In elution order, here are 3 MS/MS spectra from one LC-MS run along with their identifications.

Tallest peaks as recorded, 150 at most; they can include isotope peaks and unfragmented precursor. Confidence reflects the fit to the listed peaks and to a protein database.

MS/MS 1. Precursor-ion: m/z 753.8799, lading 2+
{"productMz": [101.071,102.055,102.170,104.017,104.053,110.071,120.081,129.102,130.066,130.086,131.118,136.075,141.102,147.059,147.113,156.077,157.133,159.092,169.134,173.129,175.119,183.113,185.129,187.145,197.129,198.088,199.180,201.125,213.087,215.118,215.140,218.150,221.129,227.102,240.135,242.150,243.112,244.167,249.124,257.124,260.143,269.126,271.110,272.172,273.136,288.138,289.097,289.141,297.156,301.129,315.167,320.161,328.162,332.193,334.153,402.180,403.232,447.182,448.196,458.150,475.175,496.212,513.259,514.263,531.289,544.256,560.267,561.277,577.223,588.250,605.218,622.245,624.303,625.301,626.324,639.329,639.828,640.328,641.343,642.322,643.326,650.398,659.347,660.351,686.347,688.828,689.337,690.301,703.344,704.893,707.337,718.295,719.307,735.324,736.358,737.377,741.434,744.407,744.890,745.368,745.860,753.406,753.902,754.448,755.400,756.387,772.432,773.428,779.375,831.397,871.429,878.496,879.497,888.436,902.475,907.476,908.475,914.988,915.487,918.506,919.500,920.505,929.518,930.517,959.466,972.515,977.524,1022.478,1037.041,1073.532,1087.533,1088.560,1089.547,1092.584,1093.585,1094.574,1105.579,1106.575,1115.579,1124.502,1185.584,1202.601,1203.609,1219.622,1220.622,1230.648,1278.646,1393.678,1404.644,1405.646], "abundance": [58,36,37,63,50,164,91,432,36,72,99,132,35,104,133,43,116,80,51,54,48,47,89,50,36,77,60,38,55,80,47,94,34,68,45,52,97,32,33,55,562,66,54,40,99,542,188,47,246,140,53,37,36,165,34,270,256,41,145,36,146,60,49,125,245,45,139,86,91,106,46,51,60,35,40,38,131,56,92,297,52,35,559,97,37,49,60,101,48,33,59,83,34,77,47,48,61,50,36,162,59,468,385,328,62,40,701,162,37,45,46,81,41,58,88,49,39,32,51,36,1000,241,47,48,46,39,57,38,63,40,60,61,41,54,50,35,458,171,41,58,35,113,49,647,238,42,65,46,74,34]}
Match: LC(pam)NWFIQQANAK, probability 90%
Calculated monoisotopic mass: 1505.7449 Da | Precursor mass error: +0.2 ppm | Intensity explained: 57%
Interpreted peaks: Q immonium = 101.071; F immonium = 120.081; y1-H2O = 129.102; y1-NH3 = 130.086; y1 = 147.113; W immonium = 159.092; y2-NH3 = 201.125; y2 = 218.150; int IQ = 242.150; int QQ = 257.124; a2 = 260.143; int NW-CO = 273.136; b2 = 288.138; int C(pam)N = 289.097; b2 isotope = 289.141; int NW = 301.129; y3-NH3 = 315.167; int QQA = 328.162; y3 = 332.193; int WF = 334.153; b3 = 402.180; y4 = 403.232; int NWF = 448.196; int C(pam)NW = 475.175; y5-NH3 = 514.263; y5 = 531.289; int C(pam)NWF = 622.245; y6-NH3 = 642.322; y6-NH3 isotope = 643.326; y6 = 659.347; y6 isotope = 660.351; y11-NH3 2+ = 688.828; a5 = 707.337; b5-NH3 = 718.295; b5 = 735.324; p-NH3 2+ = 745.368; y7 = 772.432; y8-NH3 = 902.475; y8 = 919.500; y8 isotope = 920.505; y9-NH3 = 1088.560; y9 = 1105.579; y9 isotope = 1106.575; y10-NH3 = 1202.601; y10-NH3 isotope = 1203.609; y10 = 1219.622; y10 isotope = 1220.622; y11 = 1393.678

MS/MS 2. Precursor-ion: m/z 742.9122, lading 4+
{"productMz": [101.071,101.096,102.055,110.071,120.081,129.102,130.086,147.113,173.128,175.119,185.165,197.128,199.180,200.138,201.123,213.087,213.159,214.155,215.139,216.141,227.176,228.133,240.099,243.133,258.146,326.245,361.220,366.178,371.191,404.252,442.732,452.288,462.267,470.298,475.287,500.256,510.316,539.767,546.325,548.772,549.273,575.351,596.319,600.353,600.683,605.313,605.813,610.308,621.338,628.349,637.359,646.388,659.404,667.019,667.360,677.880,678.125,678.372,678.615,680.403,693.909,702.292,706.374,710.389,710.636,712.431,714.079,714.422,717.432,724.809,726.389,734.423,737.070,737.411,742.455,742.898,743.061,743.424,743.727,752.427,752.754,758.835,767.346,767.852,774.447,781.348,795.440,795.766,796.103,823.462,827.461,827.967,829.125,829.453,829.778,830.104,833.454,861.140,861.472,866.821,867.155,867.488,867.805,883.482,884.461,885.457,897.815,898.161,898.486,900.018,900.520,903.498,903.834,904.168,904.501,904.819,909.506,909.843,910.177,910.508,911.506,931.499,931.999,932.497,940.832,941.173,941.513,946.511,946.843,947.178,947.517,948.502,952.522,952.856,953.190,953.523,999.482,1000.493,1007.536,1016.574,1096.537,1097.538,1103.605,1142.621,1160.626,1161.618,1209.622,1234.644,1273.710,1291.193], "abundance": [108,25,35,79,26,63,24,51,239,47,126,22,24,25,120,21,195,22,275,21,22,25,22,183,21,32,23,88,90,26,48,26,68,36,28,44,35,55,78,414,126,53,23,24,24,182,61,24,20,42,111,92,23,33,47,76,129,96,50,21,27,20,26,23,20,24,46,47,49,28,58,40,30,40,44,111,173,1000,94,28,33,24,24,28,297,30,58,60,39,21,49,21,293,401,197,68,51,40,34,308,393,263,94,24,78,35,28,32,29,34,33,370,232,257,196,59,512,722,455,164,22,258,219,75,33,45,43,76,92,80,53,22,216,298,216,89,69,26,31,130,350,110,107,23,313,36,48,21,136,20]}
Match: LEQLTEDLLDRTRKPVLDC(pam)IAASGLK, probability 85%
Calculated monoisotopic mass: 2967.6063 Da | Precursor mass error: +4.5 ppm | Intensity explained: 39%
Interpreted peaks: Q immonium = 101.071; E immonium = 102.055; y1-H2O = 129.102; y1-NH3 = 130.086; y1 = 147.113; a2 = 215.139; a2 isotope = 216.141; b2 = 243.133; int SGL = 258.146; b3 = 371.191; y4 = 404.252; y5 = 475.287; y6 = 546.325; y16 3+ = 600.353; y16 3+ isotope = 600.683; y7 = 659.404; y19 3+ = 714.079; y20 3+ = 752.427; y21 3+ = 795.440; y22 3+ = 829.125; y22 3+ isotope = 829.453; y8 = 833.454; y23 3+ = 866.821; y23 3+ isotope = 867.155; y23 3+ 2nd isotope = 867.488; y16 2+ = 900.018; y16 2+ isotope = 900.520; y24 3+ = 909.506; y24 3+ isotope = 909.843; y24 3+ 2nd isotope = 910.177; y24 3+ 3rd isotope = 910.508; y25 3+ = 952.522; y25 3+ isotope = 952.856; y25 3+ 2nd isotope = 953.190; y25 3+ 3rd isotope = 953.523; y11-H2O = 1142.621; y11 = 1160.626; y22-NH3 2+ = 1234.644; y23-NH3 2+ = 1291.193

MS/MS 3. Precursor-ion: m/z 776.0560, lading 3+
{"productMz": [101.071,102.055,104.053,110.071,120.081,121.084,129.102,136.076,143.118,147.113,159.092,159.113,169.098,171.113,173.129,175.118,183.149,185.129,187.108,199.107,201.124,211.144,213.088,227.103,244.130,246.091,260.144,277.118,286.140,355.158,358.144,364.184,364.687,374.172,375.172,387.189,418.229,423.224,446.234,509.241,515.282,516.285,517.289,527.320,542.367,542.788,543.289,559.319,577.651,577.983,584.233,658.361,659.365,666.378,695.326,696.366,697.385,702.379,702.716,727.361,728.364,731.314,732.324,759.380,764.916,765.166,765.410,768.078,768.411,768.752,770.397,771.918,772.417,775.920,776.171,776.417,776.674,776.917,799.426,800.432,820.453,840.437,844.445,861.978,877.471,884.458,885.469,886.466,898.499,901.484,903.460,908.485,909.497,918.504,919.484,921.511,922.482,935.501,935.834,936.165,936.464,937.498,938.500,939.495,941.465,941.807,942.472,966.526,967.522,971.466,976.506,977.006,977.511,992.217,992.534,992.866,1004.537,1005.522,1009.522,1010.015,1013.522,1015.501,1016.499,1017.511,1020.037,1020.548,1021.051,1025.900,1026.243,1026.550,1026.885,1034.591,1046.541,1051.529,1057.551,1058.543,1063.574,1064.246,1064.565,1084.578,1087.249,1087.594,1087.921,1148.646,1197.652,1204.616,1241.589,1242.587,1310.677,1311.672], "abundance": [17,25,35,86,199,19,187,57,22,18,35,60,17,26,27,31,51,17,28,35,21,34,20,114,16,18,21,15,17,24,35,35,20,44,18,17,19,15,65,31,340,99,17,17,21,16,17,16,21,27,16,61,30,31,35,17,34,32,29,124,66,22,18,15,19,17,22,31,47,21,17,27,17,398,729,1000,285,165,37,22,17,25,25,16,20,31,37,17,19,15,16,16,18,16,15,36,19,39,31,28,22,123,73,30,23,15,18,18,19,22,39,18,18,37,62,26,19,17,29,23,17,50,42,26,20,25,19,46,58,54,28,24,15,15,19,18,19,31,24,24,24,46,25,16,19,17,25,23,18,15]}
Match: MKDLGLPEMPEFPLPDPPSSK via the M+1 peak, probability 99%
Calculated monoisotopic mass: 2324.1432 Da | Intensity explained: 26%
Interpreted peaks: E immonium = 102.055; M immonium = 104.053; F immonium = 120.081; F immonium isotope = 121.084; y1-H2O = 129.102; y1 = 147.113; b2 = 260.144; int DLG = 286.140; b3-NH3 = 358.144; y7 2+ = 364.184; y7 2+ isotope = 364.687; int PEF = 374.172; int PEF isotope = 375.172; y4 = 418.229; int PLPD = 423.224; y5 = 515.282; y5 isotope = 516.285; y5 2nd isotope = 517.289; y10 2+ = 542.788; y10 2+ isotope = 543.289; b6 = 658.361; b6 isotope = 659.365; y7 = 727.361; y7 isotope = 728.364; y8 = 840.437; b8 = 884.458; y9-H2O = 919.484; y9 = 937.498; y9 isotope = 938.500; y9 2nd isotope = 939.495; b9 = 1015.501; b9 isotope = 1016.499; y10 = 1084.578; b11 = 1241.589; b11 isotope = 1242.587; y12 = 1310.677; y12 isotope = 1311.672

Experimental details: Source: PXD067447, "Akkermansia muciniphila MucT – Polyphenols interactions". Material from Akkermansia muciniphila ATCC BAA-835 was analysed. The sample: strain: MucT (ATCC BAA-835); material: cells; medium: basal medium; treatment: vehicle control; time: 21 h. Digestion: trypsin. Recorded with HCD fragmentation (instrument: Orbitrap Exploris 480).